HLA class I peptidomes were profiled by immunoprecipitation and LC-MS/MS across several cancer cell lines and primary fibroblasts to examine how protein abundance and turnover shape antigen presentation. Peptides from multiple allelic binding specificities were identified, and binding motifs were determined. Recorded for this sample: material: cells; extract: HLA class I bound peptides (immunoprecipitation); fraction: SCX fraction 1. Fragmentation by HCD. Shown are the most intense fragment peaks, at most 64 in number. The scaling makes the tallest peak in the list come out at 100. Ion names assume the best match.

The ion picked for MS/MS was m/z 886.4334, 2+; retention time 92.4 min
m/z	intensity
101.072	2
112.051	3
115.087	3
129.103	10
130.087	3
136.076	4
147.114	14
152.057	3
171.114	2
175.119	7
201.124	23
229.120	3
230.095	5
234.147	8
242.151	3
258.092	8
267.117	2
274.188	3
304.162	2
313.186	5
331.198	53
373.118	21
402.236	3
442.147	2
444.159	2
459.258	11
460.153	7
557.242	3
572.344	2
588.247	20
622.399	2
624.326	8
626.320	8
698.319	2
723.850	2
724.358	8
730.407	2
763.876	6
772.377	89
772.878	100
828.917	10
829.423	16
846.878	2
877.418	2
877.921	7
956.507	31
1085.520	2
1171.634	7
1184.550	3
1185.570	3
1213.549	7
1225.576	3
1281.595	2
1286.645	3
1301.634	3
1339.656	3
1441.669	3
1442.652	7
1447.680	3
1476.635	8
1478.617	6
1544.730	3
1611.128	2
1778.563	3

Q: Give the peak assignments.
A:
y1 +K	147.114
y2 +S	234.147
y3 +P	331.198
y4 +A	402.236
y5 +G	459.258
y6 +L	572.344
y8 +SA	730.407
y10 +PE	956.507
y12 +SK	1171.634
y14²⁺ +C(cam)D	723.850
y15²⁺ +P	772.377
y16²⁺ +L	828.917
b2 +DL	229.120
b14	1441.669
y1-H2O	129.103
y1-NH3	130.087
y3-H2O	313.186
a2	201.124
precursor-H2O²⁺	877.418
precursor-NH3²⁺	877.921
internal LG	171.114
internal PC(cam)-CO	230.095
internal ALG	242.151
internal PC(cam)	258.092
internal PC(cam)D	373.118
internal PC(cam)DS	460.153
internal PC(cam)DSK	588.247
y15²⁺+i	772.878
y16²⁺+i	829.423

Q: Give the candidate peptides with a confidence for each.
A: DLPC(cam)DSKPESALGAPSK
Estimated probability: 0.99

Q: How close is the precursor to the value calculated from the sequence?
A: Theoretical m/z 886.4302; mass error +3.6 ppm.

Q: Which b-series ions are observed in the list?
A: b2 and b14.

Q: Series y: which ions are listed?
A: y1, y2, y3, y4, y5, y6, y8, y10, y12, y14, y15 and y16.